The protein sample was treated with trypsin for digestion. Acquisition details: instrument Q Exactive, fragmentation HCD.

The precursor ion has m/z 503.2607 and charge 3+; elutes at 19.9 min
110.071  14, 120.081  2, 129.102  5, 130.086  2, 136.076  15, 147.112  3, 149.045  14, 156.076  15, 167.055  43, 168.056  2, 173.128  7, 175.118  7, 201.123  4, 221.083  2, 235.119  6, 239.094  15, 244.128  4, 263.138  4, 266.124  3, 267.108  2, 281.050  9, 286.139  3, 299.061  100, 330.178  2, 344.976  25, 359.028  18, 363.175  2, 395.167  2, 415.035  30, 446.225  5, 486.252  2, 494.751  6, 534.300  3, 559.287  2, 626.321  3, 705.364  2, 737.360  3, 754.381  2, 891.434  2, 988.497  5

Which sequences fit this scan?
LSGVYPHQTLQQH 0.99

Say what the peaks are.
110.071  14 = immonium H, 120.081  2 = unknown, 129.102  5 = unknown, 130.086  2 = unknown, 136.076  15 = immonium Y, 147.112  3 = unknown, 149.045  14 = unknown, 156.076  15 = y1, 167.055  43 = unknown, 168.056  2 = unknown, 173.128  7 = a2, 175.118  7 = unknown, 201.123  4 = b2, 221.083  2 = unknown, 235.119  6 = unknown, 239.094  15 = unknown, 244.128  4 = internal-SGV, 263.138  4 = y4(2+), 266.124  3 = y2-H2O, 267.108  2 = y2-NH3, 281.050  9 = unknown, 286.139  3 = unknown, 299.061  100 = unknown, 330.178  2 = unknown, 344.976  25 = unknown, 359.028  18 = unknown, 363.175  2 = internal-PHQ, 395.167  2 = y3-NH3, 415.035  30 = unknown, 446.225  5 = y7(2+), 486.252  2 = unknown, 494.751  6 = y8(2+), 534.300  3 = unknown, 559.287  2 = unknown, 626.321  3 = y5, 705.364  2 = internal-PHQTLQ, 737.360  3 = y6-NH3, 754.381  2 = b7, 891.434  2 = y7, 988.497  5 = y8

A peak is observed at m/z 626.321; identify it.
At m/z 626.321: y5, corresponding to the last 5 residues (TLQQH), charge 1+.